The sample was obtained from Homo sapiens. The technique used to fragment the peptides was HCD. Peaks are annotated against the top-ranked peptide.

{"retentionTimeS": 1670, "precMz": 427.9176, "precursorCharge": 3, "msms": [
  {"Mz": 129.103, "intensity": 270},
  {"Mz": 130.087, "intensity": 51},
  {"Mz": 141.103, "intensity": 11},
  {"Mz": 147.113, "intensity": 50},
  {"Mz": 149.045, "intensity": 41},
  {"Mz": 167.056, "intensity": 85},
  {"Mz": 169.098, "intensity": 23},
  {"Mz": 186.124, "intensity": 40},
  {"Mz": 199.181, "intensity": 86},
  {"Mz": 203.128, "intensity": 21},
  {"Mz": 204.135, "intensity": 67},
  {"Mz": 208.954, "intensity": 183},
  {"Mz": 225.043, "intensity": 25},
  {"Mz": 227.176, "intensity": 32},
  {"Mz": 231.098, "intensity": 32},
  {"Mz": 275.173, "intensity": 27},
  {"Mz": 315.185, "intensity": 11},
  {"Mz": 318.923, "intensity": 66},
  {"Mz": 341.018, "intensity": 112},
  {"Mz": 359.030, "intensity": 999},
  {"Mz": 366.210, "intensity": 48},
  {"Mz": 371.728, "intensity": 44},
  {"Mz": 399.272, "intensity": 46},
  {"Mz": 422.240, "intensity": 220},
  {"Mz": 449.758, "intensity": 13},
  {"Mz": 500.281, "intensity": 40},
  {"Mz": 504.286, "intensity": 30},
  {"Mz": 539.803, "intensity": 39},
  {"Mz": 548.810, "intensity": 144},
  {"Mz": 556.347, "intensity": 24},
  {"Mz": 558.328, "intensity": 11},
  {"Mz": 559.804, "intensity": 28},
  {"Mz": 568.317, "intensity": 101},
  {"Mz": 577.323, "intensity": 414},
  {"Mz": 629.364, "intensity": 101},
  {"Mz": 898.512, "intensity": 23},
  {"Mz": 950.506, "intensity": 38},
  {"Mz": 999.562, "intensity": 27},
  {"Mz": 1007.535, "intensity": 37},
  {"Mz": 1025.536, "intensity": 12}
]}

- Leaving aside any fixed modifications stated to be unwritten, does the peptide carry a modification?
  No, none to report.

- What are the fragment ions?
  y1 147.113; y2 204.135; y3 275.173; y6 556.347; y9 898.512; y9++ 449.758; y10 999.562; y10++ 500.281; y11++ 548.810; y11+++ 366.210; y12++ 577.323; b2 186.124; b10++ 504.286; b11++ 539.803; b12++ 568.317; y1-H2O 129.103; y1-NH3 130.087; b2-NH3 169.098; b12-NH3++ 559.804; parent-NH3+++ 422.240

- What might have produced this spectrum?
  KGPTGERPLAAGK - 0.99